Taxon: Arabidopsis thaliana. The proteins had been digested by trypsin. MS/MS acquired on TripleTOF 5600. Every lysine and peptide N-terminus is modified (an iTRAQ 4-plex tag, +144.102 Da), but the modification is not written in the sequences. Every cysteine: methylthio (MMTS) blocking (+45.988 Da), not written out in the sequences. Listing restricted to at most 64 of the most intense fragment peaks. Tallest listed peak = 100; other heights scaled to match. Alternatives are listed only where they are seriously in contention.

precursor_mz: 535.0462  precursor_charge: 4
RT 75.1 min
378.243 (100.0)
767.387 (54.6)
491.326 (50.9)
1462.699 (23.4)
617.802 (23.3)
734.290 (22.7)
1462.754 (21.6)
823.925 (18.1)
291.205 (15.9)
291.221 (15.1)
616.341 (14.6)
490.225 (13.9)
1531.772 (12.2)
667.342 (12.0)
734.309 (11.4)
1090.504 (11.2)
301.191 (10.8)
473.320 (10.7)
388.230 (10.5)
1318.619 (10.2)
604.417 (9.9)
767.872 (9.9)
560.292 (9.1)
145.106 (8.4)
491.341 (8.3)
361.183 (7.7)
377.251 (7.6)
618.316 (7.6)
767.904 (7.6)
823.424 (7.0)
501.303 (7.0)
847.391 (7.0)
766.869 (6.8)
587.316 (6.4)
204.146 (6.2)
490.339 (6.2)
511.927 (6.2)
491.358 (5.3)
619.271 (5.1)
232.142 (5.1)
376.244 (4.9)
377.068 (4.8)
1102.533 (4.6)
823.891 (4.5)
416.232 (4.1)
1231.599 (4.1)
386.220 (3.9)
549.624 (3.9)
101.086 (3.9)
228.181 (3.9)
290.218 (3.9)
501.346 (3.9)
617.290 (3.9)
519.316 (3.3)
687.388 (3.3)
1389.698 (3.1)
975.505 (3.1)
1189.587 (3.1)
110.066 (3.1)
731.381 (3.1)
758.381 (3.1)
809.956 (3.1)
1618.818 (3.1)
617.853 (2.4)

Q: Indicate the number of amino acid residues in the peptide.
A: Residue count: 15.

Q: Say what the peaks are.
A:
- y2, 378.243
- b11^2, 767.387
- y3, 491.326
- b10, 1462.699
- b8^2, 617.802
- b5, 734.290
- b12^2, 823.925
- internal-DLKD, 616.341
- b3, 490.225
- b9^2, 667.342
- y3-18, 473.320
- internal-KD, 388.230
- y4, 604.417
- b7^2, 560.292
- b2, 361.183
- b6, 847.391
- a1, 204.146
- b4, 619.271
- b1, 232.142
- b7-17, 1102.533
- b11-18^2, 758.381

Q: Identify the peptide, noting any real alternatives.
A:
#1 SEEEDLKDVEALLSK - 99%

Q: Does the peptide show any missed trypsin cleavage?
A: Yes, 1: after K7.

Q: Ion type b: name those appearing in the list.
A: b1, b2, b3, b4, b5, b6, b7, b8, b9, b10, b11 and b12.

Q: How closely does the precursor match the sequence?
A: Against the calculated m/z of 535.0455, the error is +1.4 ppm.